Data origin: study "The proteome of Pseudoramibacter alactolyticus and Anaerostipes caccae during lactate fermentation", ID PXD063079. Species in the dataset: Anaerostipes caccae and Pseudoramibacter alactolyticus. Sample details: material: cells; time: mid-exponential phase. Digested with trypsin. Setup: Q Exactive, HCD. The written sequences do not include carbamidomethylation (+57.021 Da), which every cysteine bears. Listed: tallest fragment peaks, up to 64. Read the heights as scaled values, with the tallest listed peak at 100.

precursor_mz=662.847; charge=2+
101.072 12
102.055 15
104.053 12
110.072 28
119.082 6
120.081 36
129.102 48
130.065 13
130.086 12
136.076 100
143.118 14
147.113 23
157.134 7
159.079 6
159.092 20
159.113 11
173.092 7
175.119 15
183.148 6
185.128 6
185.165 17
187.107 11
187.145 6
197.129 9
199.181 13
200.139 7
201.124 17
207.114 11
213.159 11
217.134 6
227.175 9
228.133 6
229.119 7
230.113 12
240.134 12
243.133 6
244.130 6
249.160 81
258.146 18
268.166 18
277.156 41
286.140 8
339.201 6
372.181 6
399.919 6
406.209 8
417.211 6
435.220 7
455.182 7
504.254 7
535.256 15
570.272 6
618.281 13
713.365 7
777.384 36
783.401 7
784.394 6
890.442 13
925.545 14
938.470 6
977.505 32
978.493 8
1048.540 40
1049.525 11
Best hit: LYASILEEMQK (firm, 99%)
Mods: none; Molecular formula: C59H97N13O19S; Monoisotopic mass: 1323.6744 Da; Matched intensity: 55%; Bonds covered: 7 of 10; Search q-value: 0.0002; Protein match: PTS system, Lactose/Cellobiose specific IIB subunit (ANACAC_00690, B0MAW4); Location: 84-94; Observed mass: 1323.679 Da; Order not shown by the fragments: L1-Y2, L6-E7, M9-Q10
Fragment annotation:
ion	m/z
immonium Q	101.072
immonium E	102.055
immonium M	104.053
y1-H2O	129.102
y1-NH3	130.086
immonium Y	136.076
y1	147.113
internal-IL-CO	199.181
internal-SI	201.124
internal-IL	227.175
internal-LE	243.133
a2	249.160
y2-NH3	258.146
b2	277.156
y3	406.209
b4-H2O	417.211
b4	435.220
y4	535.256
y6	777.384
y8	977.505
y9	1048.540